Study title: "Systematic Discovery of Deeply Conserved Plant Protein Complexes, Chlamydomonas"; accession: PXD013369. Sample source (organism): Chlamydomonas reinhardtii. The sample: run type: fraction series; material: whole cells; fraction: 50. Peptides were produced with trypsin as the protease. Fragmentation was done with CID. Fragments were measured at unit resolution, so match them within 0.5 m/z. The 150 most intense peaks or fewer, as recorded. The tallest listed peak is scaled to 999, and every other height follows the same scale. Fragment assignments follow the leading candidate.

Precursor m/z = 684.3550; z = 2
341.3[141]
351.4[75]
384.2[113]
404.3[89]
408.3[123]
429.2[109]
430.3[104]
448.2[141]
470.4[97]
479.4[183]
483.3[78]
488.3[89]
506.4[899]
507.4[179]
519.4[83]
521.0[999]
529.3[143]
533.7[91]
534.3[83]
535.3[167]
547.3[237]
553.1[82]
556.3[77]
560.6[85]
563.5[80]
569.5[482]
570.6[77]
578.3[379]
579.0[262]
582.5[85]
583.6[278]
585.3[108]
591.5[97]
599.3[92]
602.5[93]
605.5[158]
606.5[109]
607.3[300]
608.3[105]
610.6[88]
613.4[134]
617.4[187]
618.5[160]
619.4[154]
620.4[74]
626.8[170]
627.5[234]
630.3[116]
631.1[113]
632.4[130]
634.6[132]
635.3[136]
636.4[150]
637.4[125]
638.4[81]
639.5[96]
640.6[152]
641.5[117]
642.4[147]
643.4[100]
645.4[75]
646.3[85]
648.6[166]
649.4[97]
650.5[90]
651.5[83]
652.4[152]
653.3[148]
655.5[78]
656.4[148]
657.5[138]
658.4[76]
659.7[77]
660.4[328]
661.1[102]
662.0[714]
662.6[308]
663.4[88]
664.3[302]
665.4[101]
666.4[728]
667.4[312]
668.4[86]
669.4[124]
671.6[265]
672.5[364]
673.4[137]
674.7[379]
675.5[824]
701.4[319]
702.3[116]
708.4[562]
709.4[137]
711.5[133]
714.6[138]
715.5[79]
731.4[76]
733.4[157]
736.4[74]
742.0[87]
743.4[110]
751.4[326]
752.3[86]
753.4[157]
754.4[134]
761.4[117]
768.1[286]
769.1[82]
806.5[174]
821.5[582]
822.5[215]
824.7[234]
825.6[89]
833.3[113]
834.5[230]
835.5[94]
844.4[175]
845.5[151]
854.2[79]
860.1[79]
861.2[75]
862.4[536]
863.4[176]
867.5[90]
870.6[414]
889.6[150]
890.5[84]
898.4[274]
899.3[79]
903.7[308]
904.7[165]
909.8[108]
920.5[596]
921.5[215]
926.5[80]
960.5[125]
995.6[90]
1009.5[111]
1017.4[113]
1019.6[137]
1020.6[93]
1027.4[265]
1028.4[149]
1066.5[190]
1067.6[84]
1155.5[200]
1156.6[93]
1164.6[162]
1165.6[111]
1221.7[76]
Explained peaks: [(351.4, "y3 +FGK"), (408.3, "y4 +G"), (479.4, "y5 +A"), (607.3, "y6 +Q"), (708.4, "y7 +T"), (821.5, "y8 +L"), (920.5, "y9 +V"), (1019.6, "y10 +V"), (448.2, "b5"), (547.3, "b6 +V"), (660.4, "b7 +L"), (761.4, "b8 +T"), (960.5, "b10 +QA"), (1164.6, "b12 +GF"), (1221.7, "b13 +G"), (529.3, "b6-H2O"), (743.4, "b8-H2O"), (675.5, "p-H2O 2+"), (608.3, "y6 iso1"), (709.4, "y7 iso1"), (822.5, "y8 iso1"), (921.5, "y9 iso1"), (1020.6, "y10 iso1"), (1165.6, "b12 iso1")]
Hits:
1. GGSM[+15.9949]VVLTQAGFGK (99%)
Modified residues: oxidation on M4; Chemical formula: C59H98N16O19S; Monoisotopic mass: 1366.6915 Da; Precursor error: +2.9 ppm; Matched intensity: 21%; Backbone bonds with an ion: 10 of 13; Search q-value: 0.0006; Observed mass: 1366.695 Da